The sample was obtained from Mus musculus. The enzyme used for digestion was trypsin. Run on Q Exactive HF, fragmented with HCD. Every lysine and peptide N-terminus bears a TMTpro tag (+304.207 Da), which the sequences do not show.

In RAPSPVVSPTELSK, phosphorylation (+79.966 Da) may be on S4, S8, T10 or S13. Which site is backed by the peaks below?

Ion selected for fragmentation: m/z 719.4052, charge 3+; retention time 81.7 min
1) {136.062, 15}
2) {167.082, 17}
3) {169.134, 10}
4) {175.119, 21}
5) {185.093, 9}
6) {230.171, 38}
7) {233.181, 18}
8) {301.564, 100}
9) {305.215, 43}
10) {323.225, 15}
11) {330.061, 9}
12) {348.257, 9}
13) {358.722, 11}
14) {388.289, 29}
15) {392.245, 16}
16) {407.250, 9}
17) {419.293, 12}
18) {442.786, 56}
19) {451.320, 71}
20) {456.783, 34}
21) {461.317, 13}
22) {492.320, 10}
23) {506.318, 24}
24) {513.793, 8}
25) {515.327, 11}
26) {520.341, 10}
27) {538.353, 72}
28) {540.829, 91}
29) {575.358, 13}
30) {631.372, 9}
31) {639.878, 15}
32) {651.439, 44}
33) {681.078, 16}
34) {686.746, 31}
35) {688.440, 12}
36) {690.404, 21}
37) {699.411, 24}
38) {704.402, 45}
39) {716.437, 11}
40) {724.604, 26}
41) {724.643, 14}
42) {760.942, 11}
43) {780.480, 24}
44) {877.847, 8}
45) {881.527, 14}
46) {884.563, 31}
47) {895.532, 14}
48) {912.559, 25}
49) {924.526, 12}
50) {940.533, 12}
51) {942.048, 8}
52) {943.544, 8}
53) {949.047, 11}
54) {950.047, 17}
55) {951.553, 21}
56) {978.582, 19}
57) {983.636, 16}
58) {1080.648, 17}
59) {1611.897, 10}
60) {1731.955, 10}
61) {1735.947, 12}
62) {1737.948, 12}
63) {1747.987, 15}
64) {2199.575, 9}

S8 accounts for y5 at 881.527 and y6 at 978.582, which T10 cannot do. Take b6^2 at 456.783, b7^2 at 506.318 and b6 at 912.559: this evidence fits S8 and not S4. The evidence from y2 at 538.353, y3 at 651.439 and y4 at 780.480 fits S8 and not S13. Modification site S8, peptide RAPSPVVS[+79.9663]PTELSK.

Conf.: confident
Annotated peaks:
* 167.082 = int. PS-18
* 185.093 = int. PS
* 305.215 = cleaved tag
* 358.722 = b4^2
* 407.250 = b5^2
* 451.320 = y1
* 456.783 = b6^2
* 461.317 = b1
* 506.318 = b7^2
* 515.327 = b2-17
* 520.341 = y2-18
* 538.353 = y2
* 540.829 = b8-98^2
* 639.878 = b10-98^2
* 651.439 = y3
* 686.746 = parent-98^3
* 688.440 = a4
* 699.411 = b4-17
* 704.402 = b11-98^2
* 716.437 = b4
* 760.942 = b12-98^2
* 780.480 = y4
* 881.527 = y5
* 884.563 = a6
* 895.532 = b6-17
* 912.559 = b6
* 978.582 = y6
* 1080.648 = b8-98